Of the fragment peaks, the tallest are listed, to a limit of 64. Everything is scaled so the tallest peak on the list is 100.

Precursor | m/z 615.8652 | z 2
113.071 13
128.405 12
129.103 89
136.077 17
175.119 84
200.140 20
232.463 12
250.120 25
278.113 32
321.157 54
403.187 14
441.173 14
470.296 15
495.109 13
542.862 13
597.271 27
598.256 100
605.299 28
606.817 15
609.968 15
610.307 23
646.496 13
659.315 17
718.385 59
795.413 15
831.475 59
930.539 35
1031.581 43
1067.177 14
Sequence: AKTVIIATGGSGR
Reliability: high
Modified residues: none | Precursor mass error: +5.4 ppm | Intensity explained: 37% | Bond coverage: 6 of 12 | Neutral mass: 1229.716 Da | Residues the ladder does not order: A1-K2, A7-G12
Annotated peaks: 175.12 [y1], 718.39 [y8], 831.48 [y9], 1031.58 [y11], 930.54 [y10], 605.30 [y7], 200.14 [b2]

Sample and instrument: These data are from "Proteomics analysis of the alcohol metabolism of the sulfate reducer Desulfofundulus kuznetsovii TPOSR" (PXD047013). Origin (species): Desulfofundulus sp. TPOSR. Recorded for this sample: strain: TPOSR (DSM 110707); genome: GCF_011393055.1; material: cells; treatment: lactate (20 mM) as electron donor; time: mid-exponential phase. Protein digestion was performed with trypsin. Note that the data were acquired on Orbitrap Exploris 480 with HCD fragmentation.